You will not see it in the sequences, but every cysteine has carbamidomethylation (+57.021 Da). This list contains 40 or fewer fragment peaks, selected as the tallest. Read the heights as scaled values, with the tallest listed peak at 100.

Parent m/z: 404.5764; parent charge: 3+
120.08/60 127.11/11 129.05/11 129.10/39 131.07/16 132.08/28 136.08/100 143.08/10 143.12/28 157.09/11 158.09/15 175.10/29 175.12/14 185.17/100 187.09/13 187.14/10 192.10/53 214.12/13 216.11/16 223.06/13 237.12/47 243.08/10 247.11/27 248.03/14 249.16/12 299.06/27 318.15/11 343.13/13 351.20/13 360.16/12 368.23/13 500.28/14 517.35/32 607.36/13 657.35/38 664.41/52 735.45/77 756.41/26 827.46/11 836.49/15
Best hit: VIYTAFTLRK 0.99
Modified residues: none; Elemental formula: C58H94N14O14; Calculated monoisotopic mass: 1210.7074 Da; Error: -0.0 ppm; Matched intensity: 47%; Bond coverage: 5 of 9; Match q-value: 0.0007; Protein match: Pseudouridylate synthase PUS7L (PUS7L, Q9H0K6); Protein's organism: Homo sapiens; Observed mass: 1210.707 Da; Residues the ladder does not order: V1-I2, T7-K10
Assignments: a2 185.17, imm. Y 136.08, y6 735.45, imm. F 120.08, y5 664.41, y1-H2O 129.10, y4 517.35, y7 836.49, y8++ 500.28, y6++ 368.23

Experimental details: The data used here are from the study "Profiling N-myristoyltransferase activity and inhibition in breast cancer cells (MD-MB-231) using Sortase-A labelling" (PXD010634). Derived from Homo sapiens. Sample details: strain: MDA-MB-231; material: cell lysate; treatment: IMP-1088 (NMT inhibitor); dose: 100 nM; time: 24 h; medium: low-glucose DMEM with 10% FBS; extract: no SrtA control, biotin peptide enrichment. The proteins underwent trypsin digestion. MS instrument: Q Exactive | fragmentation: HCD.